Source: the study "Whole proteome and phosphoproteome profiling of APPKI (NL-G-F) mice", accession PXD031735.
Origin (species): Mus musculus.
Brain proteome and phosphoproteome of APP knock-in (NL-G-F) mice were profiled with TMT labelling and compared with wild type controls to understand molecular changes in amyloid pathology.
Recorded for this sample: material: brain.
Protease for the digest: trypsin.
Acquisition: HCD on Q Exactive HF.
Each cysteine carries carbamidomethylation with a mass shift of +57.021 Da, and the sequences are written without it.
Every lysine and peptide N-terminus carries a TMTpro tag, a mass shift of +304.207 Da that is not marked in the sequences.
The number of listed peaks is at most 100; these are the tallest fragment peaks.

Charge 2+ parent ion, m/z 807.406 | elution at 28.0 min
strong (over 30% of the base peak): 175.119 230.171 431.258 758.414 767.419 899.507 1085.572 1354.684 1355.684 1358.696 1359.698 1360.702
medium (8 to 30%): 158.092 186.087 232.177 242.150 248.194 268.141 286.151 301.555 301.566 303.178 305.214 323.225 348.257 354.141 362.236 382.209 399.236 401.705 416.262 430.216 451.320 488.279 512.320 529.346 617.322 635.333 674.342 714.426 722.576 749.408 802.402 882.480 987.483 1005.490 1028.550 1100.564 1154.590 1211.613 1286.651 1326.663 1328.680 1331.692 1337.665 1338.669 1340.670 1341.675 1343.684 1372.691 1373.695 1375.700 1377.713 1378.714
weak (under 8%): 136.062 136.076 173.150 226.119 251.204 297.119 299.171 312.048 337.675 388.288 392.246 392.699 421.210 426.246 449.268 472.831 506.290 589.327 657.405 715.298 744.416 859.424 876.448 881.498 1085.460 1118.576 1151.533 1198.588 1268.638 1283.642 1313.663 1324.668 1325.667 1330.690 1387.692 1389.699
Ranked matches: {"GS[Phospho]GEGQGQILQR": "almost certain, 99%"}
PTMs: phosphorylation on S2
Theoretical neutral mass: 1612.7895 Da
Bond coverage: 10 of 11
Source protein: Myotubularin-related protein 5 (Sbf1, Q6ZPE2)
Residues: 19-30
Residues the ladder does not order: G5-Q6
Labelled peaks: 758.414 = p-98^2+, 899.507 = y8, 175.119 = y1, 431.258 = b2-98, 1085.572 = y10, 987.483 = b8-98, 617.322 = b4-98, 714.426 = y6, 362.236 = b1, 305.214 = cleaved tag, 416.262 = y3, 286.151 = y2-17, 529.346 = y4, 802.402 = b6-98, 303.178 = y2, 488.279 = b3-98, 1154.590 = y11-98, 158.092 = y1-17, 882.480 = y8-17, 1028.550 = y9, 674.342 = b5-98, 1100.564 = b9-98, 399.236 = y3-17, 512.320 = y4-17, 299.171 = internal GQI, 859.424 = b7-98, 715.298 = b4, 1085.460 = b8, 657.405 = y5